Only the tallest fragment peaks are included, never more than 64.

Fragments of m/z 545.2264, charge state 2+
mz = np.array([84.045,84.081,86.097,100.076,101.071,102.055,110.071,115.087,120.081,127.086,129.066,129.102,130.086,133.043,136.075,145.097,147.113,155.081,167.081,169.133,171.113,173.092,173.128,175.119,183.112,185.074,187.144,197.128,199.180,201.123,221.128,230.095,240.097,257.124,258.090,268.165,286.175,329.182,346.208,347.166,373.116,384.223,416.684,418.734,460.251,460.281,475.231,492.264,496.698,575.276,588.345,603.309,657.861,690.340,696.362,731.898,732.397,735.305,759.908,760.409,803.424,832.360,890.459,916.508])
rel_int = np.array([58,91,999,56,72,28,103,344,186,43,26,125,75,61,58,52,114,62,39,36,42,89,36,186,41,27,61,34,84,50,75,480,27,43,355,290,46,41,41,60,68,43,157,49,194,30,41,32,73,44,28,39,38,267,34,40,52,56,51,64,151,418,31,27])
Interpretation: PC(+57.02)PC(+57.02)DIGDR [very high, 99%]
Modified residues: carbamidomethylation on C2 and carbamidomethylation on C4
Error: +0.3 ppm
From protein: Carboxymethylenebutenolidase homolog (CMBL, A0A671XEN8)
Residues: 7-15
Measured neutral mass: 1088.438 Da
Peak annotations: 86.10 (imm L/I), 230.10 (a2), 832.36 (y7), 258.09 (b2), 460.25 (y4), 175.12 (y1), 416.68 (y7²⁺), 496.70 (y8²⁺), 373.12 (int. PC(+57.02)D), 133.04 (imm C(cam)), 347.17 (y3), 735.31 (y6), 575.28 (y5), 171.11 (int. IG)

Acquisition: The sample was sourced from Sparus aurata. Recorded for this sample: material: liver; trial: overcrowding; time: 54 days. The protein sample was treated with trypsin for digestion. Source instrument: Q Exactive.